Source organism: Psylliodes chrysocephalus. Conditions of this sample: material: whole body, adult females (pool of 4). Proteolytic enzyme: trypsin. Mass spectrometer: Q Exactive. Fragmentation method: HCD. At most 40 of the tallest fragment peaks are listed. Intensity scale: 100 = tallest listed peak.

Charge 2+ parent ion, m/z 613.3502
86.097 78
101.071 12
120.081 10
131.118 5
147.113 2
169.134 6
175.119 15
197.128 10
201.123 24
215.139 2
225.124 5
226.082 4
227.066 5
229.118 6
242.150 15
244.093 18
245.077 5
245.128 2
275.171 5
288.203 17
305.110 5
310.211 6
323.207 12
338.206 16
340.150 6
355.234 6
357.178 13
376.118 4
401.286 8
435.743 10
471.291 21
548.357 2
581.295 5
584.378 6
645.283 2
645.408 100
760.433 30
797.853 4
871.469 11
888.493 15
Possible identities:
#1 [-17.0265]-QLLQDPFILR (confident)
Theoretical neutral mass: 1224.6867 Da
Precursor mass error: -0.7 ppm
Explained intensity: 79%
Bond coverage: 8 of 9
From protein: mitogen-activated protein kinase kinase (PSYICH_LOCUS10149, A0A9P0CZN9)
Peak assignments:
y5 645.408
imm(L/I) 86.097
y6 760.433
internal QD 244.093
y2 288.203
b3 338.206
y1 175.119
y7 888.493
internal LQ 242.150
internal LQD 357.178
imm(Q) 101.071
y5^2+ 323.207
y7-NH3 871.469
a2 197.128
y7-H2O^2+ 435.743
imm(F) 120.081
y3 401.286
internal LLQ 355.234
a3 310.211
b5 581.295
b2 225.124
y4 548.357
internal PF 245.128